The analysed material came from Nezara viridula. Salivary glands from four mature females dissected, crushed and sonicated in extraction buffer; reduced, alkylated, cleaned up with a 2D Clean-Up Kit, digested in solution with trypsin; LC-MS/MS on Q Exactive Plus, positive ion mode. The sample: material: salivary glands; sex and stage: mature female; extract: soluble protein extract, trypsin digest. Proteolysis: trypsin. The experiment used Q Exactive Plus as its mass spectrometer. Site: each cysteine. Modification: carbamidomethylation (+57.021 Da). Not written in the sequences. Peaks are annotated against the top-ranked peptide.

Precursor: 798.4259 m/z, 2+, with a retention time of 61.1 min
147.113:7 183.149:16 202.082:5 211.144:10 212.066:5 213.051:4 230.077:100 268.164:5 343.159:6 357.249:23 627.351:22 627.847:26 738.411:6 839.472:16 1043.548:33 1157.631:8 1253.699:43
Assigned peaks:
147.11 → y1
183.15 → internal LP-CO
202.08 → a2
211.14 → internal LP
212.07 → b2-H2O
213.05 → b2-NH3
230.08 → b2
268.16 → internal PLG
343.16 → b3
357.25 → y3
627.35 → y11++
627.85 → y11++ 13C
738.41 → y6
839.47 → y7
1043.55 → y9
1253.70 → y11
Candidate peptides:
  DNLPLGFTFSFPLK	99%
Modifications: none | Elemental formula: C78H114N16O20 | Calculated mass: 1594.8395 Da | Precursor error: -1.4 ppm | Intensity explained: 98% | Bond coverage: 7 of 13 | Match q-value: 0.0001 | Protein: Phosphotransferase (NEZAVI_LOCUS926, A0A9P0DWY4) | Protein positions: 160-173 | Measured neutral mass: 1594.837 Da